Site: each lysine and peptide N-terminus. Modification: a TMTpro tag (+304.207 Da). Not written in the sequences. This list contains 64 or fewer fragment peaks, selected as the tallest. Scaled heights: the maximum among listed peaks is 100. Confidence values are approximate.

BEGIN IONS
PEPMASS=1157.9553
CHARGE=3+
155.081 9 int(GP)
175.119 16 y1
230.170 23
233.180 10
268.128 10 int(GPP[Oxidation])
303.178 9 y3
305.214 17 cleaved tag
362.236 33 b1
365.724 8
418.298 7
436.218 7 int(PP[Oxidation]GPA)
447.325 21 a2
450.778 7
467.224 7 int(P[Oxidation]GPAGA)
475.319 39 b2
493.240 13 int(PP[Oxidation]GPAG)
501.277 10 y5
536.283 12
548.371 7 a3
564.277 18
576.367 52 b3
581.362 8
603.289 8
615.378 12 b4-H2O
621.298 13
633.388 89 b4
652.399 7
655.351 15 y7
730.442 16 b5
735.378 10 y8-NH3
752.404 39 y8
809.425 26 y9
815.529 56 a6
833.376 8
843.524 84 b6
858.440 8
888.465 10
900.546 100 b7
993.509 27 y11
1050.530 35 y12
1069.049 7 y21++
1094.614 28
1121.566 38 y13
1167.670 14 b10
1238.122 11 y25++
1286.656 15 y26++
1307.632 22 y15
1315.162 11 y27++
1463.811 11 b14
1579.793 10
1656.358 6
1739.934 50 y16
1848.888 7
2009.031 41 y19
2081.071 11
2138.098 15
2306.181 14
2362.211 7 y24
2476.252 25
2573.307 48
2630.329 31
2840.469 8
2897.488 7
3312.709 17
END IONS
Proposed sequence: GLTGPIGPP[Oxidation]GPAGAPGDKGEAGPSGPPGPTGAR
Assignment confidence: fairly high
PTMs: oxidation on P9; Explained intensity: 72%; Cleavages seen: 23 of 32; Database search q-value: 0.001; From protein: Collagen alpha-1(I) chain (Col1a1, P11087); Protein positions: 753-785; Taxon: Mus musculus; Residues whose order the peaks leave open: P11-A12, G13-A14, P15-D17, G19-E20, P23-S24, P27-G28, P29-T30, G31-A32

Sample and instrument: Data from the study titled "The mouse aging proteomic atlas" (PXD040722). The sample comes from Mus musculus. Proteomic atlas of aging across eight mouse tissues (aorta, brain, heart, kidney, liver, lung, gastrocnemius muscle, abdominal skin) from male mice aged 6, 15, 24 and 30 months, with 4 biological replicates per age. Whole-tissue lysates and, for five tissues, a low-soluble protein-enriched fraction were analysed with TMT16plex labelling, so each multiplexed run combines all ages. Sample conditions: strain: C57BL/6J; genotype: wild type; mixed in run: ages 6, 15, 24 and 30 months. The digestion used trypsin. The instrument in this experiment was Orbitrap Fusion Lumos.